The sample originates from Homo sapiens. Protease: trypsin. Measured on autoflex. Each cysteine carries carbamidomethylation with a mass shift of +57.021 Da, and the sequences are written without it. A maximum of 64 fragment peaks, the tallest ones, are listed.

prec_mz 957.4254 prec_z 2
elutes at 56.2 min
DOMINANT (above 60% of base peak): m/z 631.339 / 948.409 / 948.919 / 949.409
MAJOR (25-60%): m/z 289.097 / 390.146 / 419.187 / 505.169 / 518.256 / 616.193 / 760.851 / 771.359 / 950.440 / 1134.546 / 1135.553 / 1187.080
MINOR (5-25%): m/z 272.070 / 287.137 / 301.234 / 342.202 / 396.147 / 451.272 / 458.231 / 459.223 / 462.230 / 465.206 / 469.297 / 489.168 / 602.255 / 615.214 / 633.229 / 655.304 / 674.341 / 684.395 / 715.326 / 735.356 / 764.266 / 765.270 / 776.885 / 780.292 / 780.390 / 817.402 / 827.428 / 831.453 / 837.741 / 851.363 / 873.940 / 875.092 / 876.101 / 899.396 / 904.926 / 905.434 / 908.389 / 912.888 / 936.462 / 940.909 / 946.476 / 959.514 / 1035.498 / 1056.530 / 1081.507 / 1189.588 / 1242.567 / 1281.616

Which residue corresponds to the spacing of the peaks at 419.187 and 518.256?
Difference 99.069, in line with valine (V) (residue mass 99.068).

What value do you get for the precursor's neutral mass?
It comes to 1912.836 Da, via (m/z − 1.00728) × 2.

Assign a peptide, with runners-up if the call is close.
QCTDQFGMDTVLVEDR - secure

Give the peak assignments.
419.19 [y3] | 518.26 [y4] | 631.34 [y5] | 831.45 [y7] | 946.48 [y8] | 1134.55 [y10] | 1281.62 [y11] | 289.10 [b2] | 390.15 [b3] | 505.17 [b4] | 633.23 [b5] | 780.29 [b6] | 272.07 [b2-NH3] | 615.21 [b5-H2O] | 616.19 [b5-NH3] | 948.41 [prec-H2O 2+] | 948.92 [prec-NH3 2+] | 342.20 [internal LVE]

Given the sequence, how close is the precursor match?
m/z calculated: 957.4220. Resulting error: +3.5 ppm.

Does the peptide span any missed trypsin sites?
Zero missed sites.